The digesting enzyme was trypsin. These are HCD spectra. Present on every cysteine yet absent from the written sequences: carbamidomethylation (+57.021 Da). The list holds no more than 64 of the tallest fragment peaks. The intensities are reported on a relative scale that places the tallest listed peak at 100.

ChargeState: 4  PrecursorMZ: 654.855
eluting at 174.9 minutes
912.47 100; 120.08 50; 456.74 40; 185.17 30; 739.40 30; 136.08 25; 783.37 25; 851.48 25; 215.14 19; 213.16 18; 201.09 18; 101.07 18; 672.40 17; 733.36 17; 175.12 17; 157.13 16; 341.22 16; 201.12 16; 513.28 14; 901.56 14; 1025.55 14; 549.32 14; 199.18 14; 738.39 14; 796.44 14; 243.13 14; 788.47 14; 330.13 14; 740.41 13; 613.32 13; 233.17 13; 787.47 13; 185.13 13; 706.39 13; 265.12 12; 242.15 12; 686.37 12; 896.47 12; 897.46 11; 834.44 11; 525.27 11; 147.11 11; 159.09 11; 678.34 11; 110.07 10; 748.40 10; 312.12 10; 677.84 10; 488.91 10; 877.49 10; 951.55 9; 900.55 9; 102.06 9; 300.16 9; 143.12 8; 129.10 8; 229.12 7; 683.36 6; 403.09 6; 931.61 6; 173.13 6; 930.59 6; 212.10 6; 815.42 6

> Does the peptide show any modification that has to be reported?
None.

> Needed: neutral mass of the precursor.
Evaluating 4 × (m/z − 1.00728) gives 2615.391 Da.

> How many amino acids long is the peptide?
It contains 24 residues.

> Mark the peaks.
175.12: y1 +R, 549.32: y5, 686.37: y6 +H, 815.42: y7 +E, 912.47: y8 +P, 456.74: y8 2+, 1025.55: y9 +I, 513.28: y9 2+, 613.32: y11 2+ +AE, 677.84: y12 2+ +E, 213.16: b2 +LV, 341.22: b3 +Q, 738.39: b7, 851.48: b8 +L, 733.36: y13-NH3 2+, 185.17: a2, 157.13: int AL-CO, 185.13: int AL, 201.09: int EA, 212.10: int GPG, 215.14: int EI-CO, 242.15: int LQ, 243.13: int EI, 312.12: int EAE-H2O, 330.13: int EAE, 101.07: imm. Q, 102.06: imm. E, 110.07: imm. H, 120.08: imm. F, 159.09: imm. W, 678.34: y12 2+ isotope

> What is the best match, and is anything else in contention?
LVQWGPGLVALQEAEIPEHFGAVR
Assignment confidence: confident

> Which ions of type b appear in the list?
b2, b3, b7 and b8.